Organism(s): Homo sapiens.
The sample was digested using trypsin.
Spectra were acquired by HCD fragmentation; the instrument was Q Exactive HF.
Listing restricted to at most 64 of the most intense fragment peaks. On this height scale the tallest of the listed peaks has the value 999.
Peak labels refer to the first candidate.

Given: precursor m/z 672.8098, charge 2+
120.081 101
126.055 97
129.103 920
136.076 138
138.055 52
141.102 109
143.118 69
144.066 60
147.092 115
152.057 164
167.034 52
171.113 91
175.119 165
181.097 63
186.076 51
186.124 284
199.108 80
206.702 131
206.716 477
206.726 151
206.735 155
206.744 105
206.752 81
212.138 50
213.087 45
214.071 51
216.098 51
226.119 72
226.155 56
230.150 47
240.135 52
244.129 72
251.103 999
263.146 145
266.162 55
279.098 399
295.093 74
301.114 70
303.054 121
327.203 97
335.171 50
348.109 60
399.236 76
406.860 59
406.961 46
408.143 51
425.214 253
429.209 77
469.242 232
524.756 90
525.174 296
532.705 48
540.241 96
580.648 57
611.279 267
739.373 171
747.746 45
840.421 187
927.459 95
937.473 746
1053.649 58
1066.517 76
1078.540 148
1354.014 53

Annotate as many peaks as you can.
| m/z | ion |
|---|---|
| 175.119 | y(1) |
| 425.214 | y(3) |
| 540.241 | y(4) |
| 611.279 | y(5) |
| 739.373 | y(6) |
| 840.421 | y(7) |
| 937.473 | y(8) |
| 469.242 | y(8)(2+) |
| 1066.517 | y(9) |
| 279.098 | b(2) |
| 408.143 | b(3) |
| 524.756 | y(9)-18(2+) |
| 251.103 | a(2) |
| 171.113 | int PT-28 |
| 181.097 | int PT-18 |
| 199.108 | int PT |
| 212.138 | int TK-18 |
| 230.150 | int TK |
| 327.203 | int PTK |
| 136.076 | immonium Y |

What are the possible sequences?
1) DYEPTKADSYR - 99%

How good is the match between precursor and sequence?
+4.2 ppm, based on a calculated m/z of 672.8070.

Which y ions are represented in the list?
y1, y3, y4, y5, y6, y7, y8 and y9.

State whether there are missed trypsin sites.
1: after K6.

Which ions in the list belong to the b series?
b2 and b3.